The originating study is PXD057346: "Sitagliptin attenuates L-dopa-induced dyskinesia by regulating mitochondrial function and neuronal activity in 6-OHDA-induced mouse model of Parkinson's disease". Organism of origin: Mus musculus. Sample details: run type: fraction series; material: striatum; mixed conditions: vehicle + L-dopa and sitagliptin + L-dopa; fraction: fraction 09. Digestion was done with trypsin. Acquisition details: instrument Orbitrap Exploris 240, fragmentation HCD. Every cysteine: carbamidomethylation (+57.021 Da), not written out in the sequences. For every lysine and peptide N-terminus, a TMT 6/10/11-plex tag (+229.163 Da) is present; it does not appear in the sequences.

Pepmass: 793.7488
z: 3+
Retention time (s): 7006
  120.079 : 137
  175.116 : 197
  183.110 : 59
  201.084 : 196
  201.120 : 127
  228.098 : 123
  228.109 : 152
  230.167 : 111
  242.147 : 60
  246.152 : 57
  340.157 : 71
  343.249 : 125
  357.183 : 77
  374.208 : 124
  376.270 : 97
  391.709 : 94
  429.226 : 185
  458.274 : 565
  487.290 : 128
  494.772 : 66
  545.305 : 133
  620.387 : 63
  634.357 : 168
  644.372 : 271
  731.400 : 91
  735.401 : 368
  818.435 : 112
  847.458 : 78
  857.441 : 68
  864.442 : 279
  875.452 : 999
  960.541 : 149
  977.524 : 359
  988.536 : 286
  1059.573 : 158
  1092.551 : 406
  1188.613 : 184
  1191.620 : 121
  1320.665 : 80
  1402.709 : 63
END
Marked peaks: y1 175.116, y2 246.152, y3 374.208, y4 487.290, y5 634.357, y6 735.401, y7 864.442, y8 977.524, y9 1092.551, y10 1191.620, y11 1320.665, b1 343.249, b2 458.274, b3 545.305, b4 644.372, b5 731.400, b6 818.435, b7 875.452, b8 988.536, b9 1059.573, b10 1188.613, b12 1402.709, y3-NH3 357.183, b7-H2O 857.441, a7 847.458, a8 960.541, internal AE 201.084, internal LQ 242.147, F immonium 120.079, tag ion 230.167
Proposed peptides: {"IN(deam)SVSSGLAEVDLETFLQAR": "99%"}
Theoretical neutral mass: 2378.2532 Da | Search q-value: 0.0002 | Measured neutral mass: 2378.225 Da | Residues whose order the peaks leave open: none